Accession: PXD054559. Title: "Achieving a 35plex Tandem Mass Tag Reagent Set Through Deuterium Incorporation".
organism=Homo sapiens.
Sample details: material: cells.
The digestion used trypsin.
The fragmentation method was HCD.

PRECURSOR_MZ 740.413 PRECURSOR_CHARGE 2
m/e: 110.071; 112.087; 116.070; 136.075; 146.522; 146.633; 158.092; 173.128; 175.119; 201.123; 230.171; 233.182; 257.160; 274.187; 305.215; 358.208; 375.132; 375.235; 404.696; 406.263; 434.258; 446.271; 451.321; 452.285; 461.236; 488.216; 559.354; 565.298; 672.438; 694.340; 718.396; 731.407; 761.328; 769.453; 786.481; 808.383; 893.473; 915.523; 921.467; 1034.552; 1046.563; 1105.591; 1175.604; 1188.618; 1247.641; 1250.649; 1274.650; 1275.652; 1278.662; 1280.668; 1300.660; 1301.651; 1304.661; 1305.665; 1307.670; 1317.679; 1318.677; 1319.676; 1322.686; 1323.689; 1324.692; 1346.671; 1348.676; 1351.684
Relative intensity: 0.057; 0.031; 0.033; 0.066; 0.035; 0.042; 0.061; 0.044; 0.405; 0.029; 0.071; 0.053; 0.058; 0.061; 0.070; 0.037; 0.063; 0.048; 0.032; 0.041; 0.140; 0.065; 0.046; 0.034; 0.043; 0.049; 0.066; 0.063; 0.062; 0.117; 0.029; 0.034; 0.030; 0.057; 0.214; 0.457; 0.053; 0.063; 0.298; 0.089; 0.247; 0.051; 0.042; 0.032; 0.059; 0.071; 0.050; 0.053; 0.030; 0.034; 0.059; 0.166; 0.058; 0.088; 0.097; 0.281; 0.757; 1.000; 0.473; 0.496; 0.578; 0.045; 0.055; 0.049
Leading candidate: [TMTpro]-EMENIIATVR, very strong, 99%
Mods: a TMTpro tag on the N-terminus; Theoretical neutral mass: 1478.8088 Da; Bonds covered: 9 of 9; Protein match: Activating signal cointegrator 1 complex subunit 3 (ASCC3, Q8N3C0); Location: 1595-1604; Protein's organism: Homo sapiens; Order not fixed by the main ion series: none
Peaks accounted for: immonium R-NH3 (112.087), y(1)-NH3 (158.092), y(1) (175.119), y(2)-NH3 (257.160), y(2) (274.187), whole tag (305.215), y(3)-NH3 (358.208), int(MEN) (375.132), y(3) (375.235), a(1) (406.263), b(1) (434.258), y(4) (446.271), int(MENI) (488.216), y(5) (559.354), b(2) (565.298), y(6) (672.438), b(3) (694.340), precursor-H2O^2+ (731.407), y(7)-NH3 (769.453), y(7) (786.481), b(4) (808.383), a(5) (893.473), y(8) (915.523), b(5) (921.467), b(6) (1034.552), y(9) (1046.563), b(7) (1105.591), b(8)-H2O (1188.618)